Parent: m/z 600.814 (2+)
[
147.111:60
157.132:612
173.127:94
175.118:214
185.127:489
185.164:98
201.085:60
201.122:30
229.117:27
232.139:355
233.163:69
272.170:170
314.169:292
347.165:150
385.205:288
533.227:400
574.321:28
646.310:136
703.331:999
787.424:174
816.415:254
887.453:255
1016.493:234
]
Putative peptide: AIEALGLGEN(deam)GR [0.99]
PTMs: deamidation on N10 | Calculated monoisotopic mass: 1199.6146 Da | Matched intensity: 86% | Backbone bonds with an ion: 9 of 11 | Precursor neutral mass: 1199.613 Da
Annotated peaks:
[
147.111:60 = n/a
157.132:612 = a2
173.127:94 = n/a
175.118:214 = y1
185.127:489 = b2
185.164:98 = n/a
201.085:60 = internal-EA
201.122:30 = n/a
229.117:27 = n/a
232.139:355 = y2
233.163:69 = n/a
272.170:170 = n/a
314.169:292 = b3
347.165:150 = y3
385.205:288 = b4
533.227:400 = y5
574.321:28 = n/a
646.310:136 = y6
703.331:999 = y7
787.424:174 = n/a
816.415:254 = y8
887.453:255 = y9
1016.493:234 = y10
]

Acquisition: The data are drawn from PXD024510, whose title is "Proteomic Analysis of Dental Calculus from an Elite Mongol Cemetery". The sample: organism: Homo sapiens; material: dental calculus (archaeological); extract: SP3 protein extraction, trypsin digest. Protein cleavage by trypsin. Tandem mass spectra were obtained on Q Exactive.